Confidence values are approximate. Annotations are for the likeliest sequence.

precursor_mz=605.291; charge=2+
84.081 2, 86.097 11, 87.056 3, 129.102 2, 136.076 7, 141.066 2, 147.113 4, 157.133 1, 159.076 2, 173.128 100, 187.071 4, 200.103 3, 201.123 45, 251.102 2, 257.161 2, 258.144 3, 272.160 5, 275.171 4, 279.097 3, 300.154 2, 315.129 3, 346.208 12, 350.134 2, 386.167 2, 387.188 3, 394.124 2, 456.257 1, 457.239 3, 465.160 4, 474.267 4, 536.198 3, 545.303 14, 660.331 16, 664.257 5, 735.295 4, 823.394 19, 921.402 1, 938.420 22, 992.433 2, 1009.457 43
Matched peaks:
147.113	y1 +K
275.171	y2 +Q
346.208	y3 +A
474.267	y4 +Q
545.303	y5 +A
660.331	y6 +D
823.394	y7 +Y
938.420	y8 +D
1009.457	y9 +A
201.123	b2 +SL
272.160	b3 +A
387.188	b4 +D
129.102	y1-H2O
257.161	y2-H2O
258.144	y2-NH3
456.257	y4-H2O
457.239	y4-NH3
921.402	y8-NH3
992.433	y9-NH3
173.128	a2
159.076	internal-AD-CO
187.071	internal-AD
200.103	internal-AQ
251.102	internal-DY-CO
279.097	internal-DY
300.154	internal-LAD
315.129	internal-DAQ
350.134	internal-ADY
386.167	internal-DAQA
394.124	internal-DYD
465.160	internal-ADYD
84.081	Imm-K-NH3
86.097	Imm-L/I
136.076	Imm-Y
Likeliest peptide: SLADYDAQAQK
ID confidence: 99%
Not ruled out: none found
PTMs: none; Formula: C51H80N14O20; Monoisotopic mass: 1208.5673 Da; Cleavages seen: 9 of 10; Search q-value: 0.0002; Protein: Beta propeller domain containing protein (NVIE_002220, A0A060HML7); Organism: Nitrososphaera viennensis

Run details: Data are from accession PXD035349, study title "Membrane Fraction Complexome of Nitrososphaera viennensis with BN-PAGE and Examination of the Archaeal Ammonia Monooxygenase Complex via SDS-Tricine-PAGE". Taxonomy: Nitrososphaera viennensis EN76. Conditions of this sample: strain: EN76; material: membrane fraction; medium: freshwater medium with ammonium chloride and pyruvate; setting: continuous bioreactor culture; extract: n-dodecyl-beta-D-maltoside solubilised membrane proteins, gel bands. The peptides come from proteins digested with trypsin. The instrument was Q Exactive HF. Multiply charged fragments may be listed at their singly charged m/z, since the data were charge-deconvoluted.